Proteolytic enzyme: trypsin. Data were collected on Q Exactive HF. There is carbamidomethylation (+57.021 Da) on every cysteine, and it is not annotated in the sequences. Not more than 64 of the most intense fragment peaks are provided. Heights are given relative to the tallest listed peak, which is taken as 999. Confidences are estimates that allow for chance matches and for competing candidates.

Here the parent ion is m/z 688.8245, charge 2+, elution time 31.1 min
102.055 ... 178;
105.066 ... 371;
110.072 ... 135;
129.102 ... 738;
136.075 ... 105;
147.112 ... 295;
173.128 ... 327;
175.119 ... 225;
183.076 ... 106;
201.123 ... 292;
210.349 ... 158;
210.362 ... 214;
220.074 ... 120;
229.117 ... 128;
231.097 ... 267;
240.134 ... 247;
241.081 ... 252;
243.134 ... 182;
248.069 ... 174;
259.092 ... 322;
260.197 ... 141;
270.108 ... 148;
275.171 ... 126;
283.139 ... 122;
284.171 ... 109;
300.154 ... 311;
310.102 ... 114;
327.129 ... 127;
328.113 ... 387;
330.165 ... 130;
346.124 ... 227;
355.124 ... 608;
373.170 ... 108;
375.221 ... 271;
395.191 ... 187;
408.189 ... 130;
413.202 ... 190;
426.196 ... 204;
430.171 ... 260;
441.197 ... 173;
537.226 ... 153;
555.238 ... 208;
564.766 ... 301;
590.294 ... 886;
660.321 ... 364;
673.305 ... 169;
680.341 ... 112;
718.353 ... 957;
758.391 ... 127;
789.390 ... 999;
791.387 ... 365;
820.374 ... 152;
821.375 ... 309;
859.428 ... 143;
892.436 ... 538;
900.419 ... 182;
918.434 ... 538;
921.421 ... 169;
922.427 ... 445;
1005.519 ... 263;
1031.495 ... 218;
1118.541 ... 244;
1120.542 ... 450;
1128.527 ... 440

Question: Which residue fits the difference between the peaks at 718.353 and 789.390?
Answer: Subtraction gives 71.037, which matches the residue mass of alanine (A) (71.037).

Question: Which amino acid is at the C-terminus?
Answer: K = lysine.

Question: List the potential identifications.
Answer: EESLEAGAPSMGAK
Confidence: high, 99%

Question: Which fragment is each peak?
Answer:
| m/z | ion |
|---|---|
| 102.055 | a1 |
| 129.102 | y1-H2O |
| 147.112 | y1 |
| 201.123 | y2-NH3 |
| 231.097 | a2 |
| 241.081 | b2-H2O |
| 259.092 | b2 |
| 275.171 | y3 |
| 328.113 | b3-H2O |
| 330.165 | int ESL |
| 346.124 | b3 |
| 441.197 | b4-H2O |
| 590.294 | y6 |
| 718.353 | y8 |
| 789.390 | y9 |
| 900.419 | y10-H2O |
| 918.434 | y10 |
| 1118.541 | y12 |

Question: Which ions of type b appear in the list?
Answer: b2 and b3.